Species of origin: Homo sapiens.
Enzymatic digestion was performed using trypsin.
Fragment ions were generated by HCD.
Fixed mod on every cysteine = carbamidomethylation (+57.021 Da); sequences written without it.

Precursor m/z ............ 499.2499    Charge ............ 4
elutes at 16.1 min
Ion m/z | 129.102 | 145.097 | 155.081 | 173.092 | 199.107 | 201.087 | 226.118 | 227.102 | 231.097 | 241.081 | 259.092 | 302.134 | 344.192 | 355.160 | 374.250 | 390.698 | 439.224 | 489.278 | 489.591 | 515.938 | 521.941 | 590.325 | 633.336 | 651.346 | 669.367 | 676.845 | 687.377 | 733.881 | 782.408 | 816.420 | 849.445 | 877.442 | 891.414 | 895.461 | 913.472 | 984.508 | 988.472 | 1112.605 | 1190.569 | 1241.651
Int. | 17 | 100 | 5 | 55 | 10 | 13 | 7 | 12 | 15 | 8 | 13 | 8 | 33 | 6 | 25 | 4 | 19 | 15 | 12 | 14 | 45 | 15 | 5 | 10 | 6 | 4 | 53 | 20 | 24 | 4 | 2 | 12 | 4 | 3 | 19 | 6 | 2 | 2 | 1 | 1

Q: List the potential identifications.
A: TAEEPPQEKAPEPTDARK (99%)

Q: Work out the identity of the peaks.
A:
m/z 129.102: y1-H2O
m/z 145.097: a2
m/z 155.081: b2-H2O
m/z 173.092: b2
m/z 199.107: internal PT
m/z 201.087: internal AE
m/z 226.118: internal PQ
m/z 227.102: internal EP
m/z 231.097: internal EE-CO
m/z 241.081: internal EE-H2O
m/z 259.092: internal EE
m/z 302.134: b3
m/z 344.192: y6^2
m/z 355.160: internal PQE
m/z 374.250: y3
m/z 489.278: y4
m/z 489.591: y13^3
m/z 521.941: y14^3
m/z 590.325: y5
m/z 651.346: internal PPQEKA
m/z 669.367: y6-H2O
m/z 676.845: y12-NH3^2
m/z 687.377: y6
m/z 733.881: y13^2
m/z 782.408: y14^2
m/z 816.420: y7
m/z 895.461: y8-H2O
m/z 913.472: y8
m/z 984.508: y9
m/z 1112.605: y10
m/z 1241.651: y11